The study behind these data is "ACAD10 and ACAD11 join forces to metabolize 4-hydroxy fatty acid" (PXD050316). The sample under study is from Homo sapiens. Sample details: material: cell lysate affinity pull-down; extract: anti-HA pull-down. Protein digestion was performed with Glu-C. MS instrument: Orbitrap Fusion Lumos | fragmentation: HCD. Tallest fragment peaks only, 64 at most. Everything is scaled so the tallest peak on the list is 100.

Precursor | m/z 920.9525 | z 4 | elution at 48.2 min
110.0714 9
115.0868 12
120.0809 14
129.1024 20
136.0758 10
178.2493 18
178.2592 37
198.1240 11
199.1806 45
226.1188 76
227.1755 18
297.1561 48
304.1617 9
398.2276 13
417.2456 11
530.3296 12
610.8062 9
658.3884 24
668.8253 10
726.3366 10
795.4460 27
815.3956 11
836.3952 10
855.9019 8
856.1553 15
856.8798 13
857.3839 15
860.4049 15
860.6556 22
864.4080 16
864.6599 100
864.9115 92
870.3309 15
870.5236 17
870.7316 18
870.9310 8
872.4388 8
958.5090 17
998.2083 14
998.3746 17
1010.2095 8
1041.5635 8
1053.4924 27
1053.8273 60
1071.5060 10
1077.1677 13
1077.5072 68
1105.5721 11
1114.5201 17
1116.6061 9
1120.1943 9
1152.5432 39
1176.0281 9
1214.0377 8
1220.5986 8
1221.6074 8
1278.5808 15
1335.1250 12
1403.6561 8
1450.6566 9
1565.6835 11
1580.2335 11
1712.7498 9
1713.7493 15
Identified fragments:
- immonium H, 110.0714
- immonium F, 120.0809
- immonium Y, 136.0758
- a2, 199.1806
- b2, 227.1755
- internal-PQA, 297.1561
- y2, 304.1617
- y6²⁺, 398.2276
- y3, 417.2456
- y4, 530.3296
- y9²⁺, 610.8062
- y5, 658.3884
- y6, 795.4460
- y13²⁺, 856.8798
- y13²⁺ isotope, 857.3839
- y29⁴⁺, 864.4080
- y7, 958.5090
- y26³⁺, 1053.4924
- y26³⁺ isotope, 1053.8273
- y27³⁺, 1077.1677
- y8, 1105.5721
- y19²⁺, 1214.0377
- y9, 1220.5986
- y9 isotope, 1221.6074
- y11, 1450.6566
- y12, 1565.6835
- y13, 1712.7498
- y13 isotope, 1713.7493
Proposed peptide: ILPQAPANAHLKDLDEEIFDDDDFYHQLLRE 0.99
Elemental formula: C165H246N42O54
Calculated monoisotopic mass: 3679.7795 Da
Cleavages seen: 15 of 30
Protein: Protein AATF (AATF, Q9NY61)
Residues: 440-470
Organism: Homo sapiens